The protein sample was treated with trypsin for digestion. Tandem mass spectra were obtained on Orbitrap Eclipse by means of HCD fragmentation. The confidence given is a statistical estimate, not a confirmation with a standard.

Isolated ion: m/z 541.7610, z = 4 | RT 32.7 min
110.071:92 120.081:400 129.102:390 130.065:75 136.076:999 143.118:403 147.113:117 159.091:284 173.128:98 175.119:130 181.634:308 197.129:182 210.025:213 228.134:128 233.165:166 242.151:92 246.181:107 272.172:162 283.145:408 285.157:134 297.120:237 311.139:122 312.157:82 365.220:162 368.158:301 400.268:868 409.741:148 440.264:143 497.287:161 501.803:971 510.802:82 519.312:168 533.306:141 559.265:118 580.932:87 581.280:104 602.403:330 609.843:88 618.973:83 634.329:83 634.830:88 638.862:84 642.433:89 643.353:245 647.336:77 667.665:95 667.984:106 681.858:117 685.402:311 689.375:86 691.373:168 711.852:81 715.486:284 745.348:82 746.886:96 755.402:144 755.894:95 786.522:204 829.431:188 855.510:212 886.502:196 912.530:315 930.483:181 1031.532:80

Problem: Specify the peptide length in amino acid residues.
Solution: Residue count: 17.

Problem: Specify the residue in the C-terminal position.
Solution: Lysine (K).

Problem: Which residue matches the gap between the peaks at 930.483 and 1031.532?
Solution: Observed 101.049, residue mass 101.048, matched to threonine (T).

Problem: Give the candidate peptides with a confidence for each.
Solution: YFLNHNDQTTTWQDPRK
Posterior probability: 0.99

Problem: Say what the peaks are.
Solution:
y1	147.11
y3	400.27
y5	643.35
y6	829.43
y7	930.48
y8	1031.53
y12^2	745.35
y14^3	580.93
y16^3	667.67
b2	311.14
y1-H2O	129.10
y4-H2O	497.29
a2	283.15
immonium H	110.07
immonium F	120.08
immonium Y	136.08
immonium W	159.09

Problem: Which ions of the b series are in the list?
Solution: b2.

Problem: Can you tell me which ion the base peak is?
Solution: The peak at m/z 136.076 is assigned to immonium Y, which represents the immonium ion of tyrosine.

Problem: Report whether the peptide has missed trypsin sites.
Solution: 1, namely after R16.